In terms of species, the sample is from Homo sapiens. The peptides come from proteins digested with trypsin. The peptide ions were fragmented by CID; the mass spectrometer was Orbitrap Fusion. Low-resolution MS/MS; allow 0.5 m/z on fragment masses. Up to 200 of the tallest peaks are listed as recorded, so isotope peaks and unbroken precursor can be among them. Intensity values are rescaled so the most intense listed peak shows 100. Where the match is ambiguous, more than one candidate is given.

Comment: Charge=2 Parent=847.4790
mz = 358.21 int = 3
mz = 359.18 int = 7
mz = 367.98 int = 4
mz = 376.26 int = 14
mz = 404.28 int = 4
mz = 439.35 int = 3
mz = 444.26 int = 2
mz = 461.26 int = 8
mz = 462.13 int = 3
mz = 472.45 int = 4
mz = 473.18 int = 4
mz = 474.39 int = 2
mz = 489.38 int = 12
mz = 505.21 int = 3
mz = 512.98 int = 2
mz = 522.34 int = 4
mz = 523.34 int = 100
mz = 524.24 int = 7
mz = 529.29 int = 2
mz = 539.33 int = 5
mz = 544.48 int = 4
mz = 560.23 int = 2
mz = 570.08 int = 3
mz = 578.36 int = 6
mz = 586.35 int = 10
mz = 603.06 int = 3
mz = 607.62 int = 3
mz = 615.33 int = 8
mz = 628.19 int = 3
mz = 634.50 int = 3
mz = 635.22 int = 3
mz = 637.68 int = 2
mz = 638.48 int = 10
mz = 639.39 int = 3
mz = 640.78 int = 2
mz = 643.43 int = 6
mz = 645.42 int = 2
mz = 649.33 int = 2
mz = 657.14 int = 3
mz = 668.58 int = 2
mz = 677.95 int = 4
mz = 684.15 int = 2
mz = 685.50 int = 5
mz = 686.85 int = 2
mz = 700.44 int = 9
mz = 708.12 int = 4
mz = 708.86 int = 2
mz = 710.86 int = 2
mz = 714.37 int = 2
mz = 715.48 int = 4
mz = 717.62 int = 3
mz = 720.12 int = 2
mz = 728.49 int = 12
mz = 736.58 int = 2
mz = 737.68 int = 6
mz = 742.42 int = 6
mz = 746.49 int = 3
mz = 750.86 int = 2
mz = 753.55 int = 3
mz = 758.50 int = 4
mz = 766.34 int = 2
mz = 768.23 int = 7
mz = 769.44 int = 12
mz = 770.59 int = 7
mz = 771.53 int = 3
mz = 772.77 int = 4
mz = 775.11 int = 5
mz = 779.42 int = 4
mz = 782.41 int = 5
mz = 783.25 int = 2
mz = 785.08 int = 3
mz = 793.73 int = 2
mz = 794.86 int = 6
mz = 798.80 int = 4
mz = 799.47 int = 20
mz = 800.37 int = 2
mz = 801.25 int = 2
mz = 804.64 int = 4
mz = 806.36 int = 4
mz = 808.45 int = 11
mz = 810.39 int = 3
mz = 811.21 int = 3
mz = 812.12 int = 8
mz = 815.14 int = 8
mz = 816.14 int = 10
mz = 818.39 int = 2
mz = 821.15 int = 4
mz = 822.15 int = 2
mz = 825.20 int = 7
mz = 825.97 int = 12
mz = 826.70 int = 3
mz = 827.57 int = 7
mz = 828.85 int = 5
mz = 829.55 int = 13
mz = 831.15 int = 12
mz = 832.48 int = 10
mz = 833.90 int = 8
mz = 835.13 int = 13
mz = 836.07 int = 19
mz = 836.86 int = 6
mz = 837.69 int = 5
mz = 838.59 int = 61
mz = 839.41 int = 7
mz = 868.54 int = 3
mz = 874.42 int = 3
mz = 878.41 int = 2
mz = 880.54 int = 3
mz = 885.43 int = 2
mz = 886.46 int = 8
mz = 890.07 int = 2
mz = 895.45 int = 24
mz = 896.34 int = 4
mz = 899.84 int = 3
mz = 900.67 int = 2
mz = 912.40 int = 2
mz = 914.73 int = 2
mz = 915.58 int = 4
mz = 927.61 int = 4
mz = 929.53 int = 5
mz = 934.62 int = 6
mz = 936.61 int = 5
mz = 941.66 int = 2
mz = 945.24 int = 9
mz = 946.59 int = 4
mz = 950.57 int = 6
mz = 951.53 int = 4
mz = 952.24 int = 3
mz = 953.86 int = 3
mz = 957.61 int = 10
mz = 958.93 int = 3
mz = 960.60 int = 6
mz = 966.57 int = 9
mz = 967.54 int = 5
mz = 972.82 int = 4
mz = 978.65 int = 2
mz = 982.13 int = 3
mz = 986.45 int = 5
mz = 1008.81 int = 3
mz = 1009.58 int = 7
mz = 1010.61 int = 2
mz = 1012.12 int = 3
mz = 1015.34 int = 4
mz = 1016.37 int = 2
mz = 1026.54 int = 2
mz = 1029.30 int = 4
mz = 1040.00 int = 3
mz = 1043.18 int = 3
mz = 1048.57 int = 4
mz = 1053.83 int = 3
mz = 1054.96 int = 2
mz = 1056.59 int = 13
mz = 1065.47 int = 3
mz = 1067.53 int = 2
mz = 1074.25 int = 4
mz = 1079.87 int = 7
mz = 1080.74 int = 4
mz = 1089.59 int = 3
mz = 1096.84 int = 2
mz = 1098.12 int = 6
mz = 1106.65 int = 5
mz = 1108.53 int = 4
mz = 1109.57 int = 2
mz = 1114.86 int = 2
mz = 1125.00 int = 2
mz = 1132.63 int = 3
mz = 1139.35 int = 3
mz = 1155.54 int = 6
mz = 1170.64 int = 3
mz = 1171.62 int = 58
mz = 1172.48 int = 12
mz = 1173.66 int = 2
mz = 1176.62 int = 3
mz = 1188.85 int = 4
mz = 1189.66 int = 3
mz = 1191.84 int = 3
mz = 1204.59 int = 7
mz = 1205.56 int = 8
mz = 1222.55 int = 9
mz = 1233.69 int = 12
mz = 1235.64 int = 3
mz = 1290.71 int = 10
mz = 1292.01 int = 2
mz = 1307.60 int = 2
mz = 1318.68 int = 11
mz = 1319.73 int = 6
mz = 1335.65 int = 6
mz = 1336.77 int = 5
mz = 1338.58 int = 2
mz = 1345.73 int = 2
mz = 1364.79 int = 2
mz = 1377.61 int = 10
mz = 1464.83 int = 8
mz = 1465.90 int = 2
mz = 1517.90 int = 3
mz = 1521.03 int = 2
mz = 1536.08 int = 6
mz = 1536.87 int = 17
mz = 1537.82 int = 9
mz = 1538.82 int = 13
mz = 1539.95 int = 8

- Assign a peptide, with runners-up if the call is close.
  (+229.16)-SSGPGLASAVDFK(+229.16) 0.99

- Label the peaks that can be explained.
  376.26 is y1 or a2 | 404.28 is b2 | 461.26 is b3 | 462.13 is b3 isotope | 523.34 is y2 | 524.24 is y2 isotope | 615.33 is b5 | 638.48 is y3 | 639.39 is y3 isotope | 700.44 is a6 | 728.49 is b6 | 799.47 is b7 | 800.37 is b7 isotope | 808.45 is y5 | 838.59 is p-H2O++ | 886.46 is b8 | 895.45 is y6 | 896.34 is y6 isotope | 957.61 is b9 | 966.57 is y7 | 967.54 is y7 isotope | 1056.59 is b10 | 1171.62 is b11 | 1172.48 is b11 isotope | 1233.69 is y10 | 1290.71 is y11 | 1318.68 is b12 | 1319.73 is b12 isotope | 1377.61 is y12

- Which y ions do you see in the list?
  y2, y3, y5, y6, y7, y10, y11 and y12.

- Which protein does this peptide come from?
  Rho GTPase-activating protein SYDE1 (SYDE1, Q6ZW31), residues 575 to 587.

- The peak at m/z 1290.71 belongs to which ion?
  m/z 1290.71 is labelled y11, which refers to the last 11 residues (GPGLASAVDFK), charge 1+.